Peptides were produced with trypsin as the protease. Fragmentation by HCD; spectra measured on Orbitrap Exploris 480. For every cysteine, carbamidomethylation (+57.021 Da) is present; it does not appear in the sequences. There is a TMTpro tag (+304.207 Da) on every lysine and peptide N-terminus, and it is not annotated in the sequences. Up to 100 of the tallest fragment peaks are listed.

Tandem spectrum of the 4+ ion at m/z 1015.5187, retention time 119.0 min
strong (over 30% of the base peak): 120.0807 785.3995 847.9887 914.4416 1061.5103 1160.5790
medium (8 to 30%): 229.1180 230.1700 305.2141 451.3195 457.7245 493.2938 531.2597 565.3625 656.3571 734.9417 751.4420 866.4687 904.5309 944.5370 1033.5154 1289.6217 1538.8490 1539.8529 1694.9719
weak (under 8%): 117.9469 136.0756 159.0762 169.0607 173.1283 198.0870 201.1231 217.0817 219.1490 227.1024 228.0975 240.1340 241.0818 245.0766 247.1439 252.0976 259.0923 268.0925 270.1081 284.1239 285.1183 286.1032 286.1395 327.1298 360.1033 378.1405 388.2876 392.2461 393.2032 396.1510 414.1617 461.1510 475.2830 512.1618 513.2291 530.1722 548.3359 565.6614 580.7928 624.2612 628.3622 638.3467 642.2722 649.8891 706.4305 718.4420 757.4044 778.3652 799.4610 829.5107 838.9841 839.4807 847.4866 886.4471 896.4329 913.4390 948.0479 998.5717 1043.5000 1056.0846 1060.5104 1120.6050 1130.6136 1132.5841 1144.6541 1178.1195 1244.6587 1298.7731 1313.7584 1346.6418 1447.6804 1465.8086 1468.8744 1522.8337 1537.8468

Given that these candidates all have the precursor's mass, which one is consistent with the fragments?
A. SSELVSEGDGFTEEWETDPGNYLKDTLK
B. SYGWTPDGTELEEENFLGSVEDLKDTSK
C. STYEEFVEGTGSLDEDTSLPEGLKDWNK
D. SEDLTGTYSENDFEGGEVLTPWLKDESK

C
Count of matched b and y ions: 2 for A, 2 for B, 29 for C and 2 for D.

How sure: 99%
Assignments:
| m/z | ion |
|---|---|
| 451.3195 | y1 |
| 565.3625 | y2 |
| 751.4420 | y3 |
| 866.4687 | y4 |
| 1298.7731 | y5 |
| 649.8891 | y5²⁺ |
| 706.4305 | y6²⁺ |
| 1468.8744 | y7 |
| 734.9417 | y7²⁺ |
| 799.4610 | y8²⁺ |
| 1694.9719 | y9 |
| 847.9887 | y9²⁺ |
| 565.6614 | y9³⁺ |
| 904.5309 | y10²⁺ |
| 948.0479 | y11²⁺ |
| 998.5717 | y12²⁺ |
| 1056.0846 | y13²⁺ |
| 1120.6050 | y14²⁺ |
| 1178.1195 | y15²⁺ |
| 392.2461 | b1 |
| 493.2938 | b2 |
| 656.3571 | b3 |
| 785.3995 | b4 |
| 914.4416 | b5 |
| 1061.5103 | b6 |
| 1160.5790 | b7 |
| 1289.6217 | b8 |
| 1346.6418 | b9 |
| 1447.6804 | b10 |
| 548.3359 | y2-NH3 |
| 838.9841 | y9-H2O²⁺ |
| 839.4807 | y9-NH3²⁺ |
| 475.2830 | b2-H2O |
| 638.3467 | b3-H2O |
| 896.4329 | b5-H2O |
| 1043.5000 | b6-H2O |
| 628.3622 | a3 |
| 757.4044 | a4 |
| 886.4471 | a5 |
| 1033.5154 | a6 |
| 1132.5841 | a7 |
| 159.0762 | int. GT |
| 173.1283 | int. SL-CO |
| 201.1231 | int. SL |
| 217.0817 | int. DT |
| 219.1490 | int. FV-CO |
| 227.1024 | int. PE |
| 229.1180 | int. VE |
| 241.0818 | int. EE-H2O |
| 245.0766 | int. DE |
| 247.1439 | int. FV |
| 259.0923 | int. EE |
| 284.1239 | int. PEG |
| 286.1395 | int. VEG |
| 360.1033 | int. DED |
| 461.1510 | int. DEDT |
| 718.4420 | int. GLKD |
| 829.5107 | int. PEGLK |
| 944.5370 | int. PEGLKD |
| 120.0807 | imm(F) |
| 136.0756 | imm(Y) |
| 305.2141 | cleaved tag |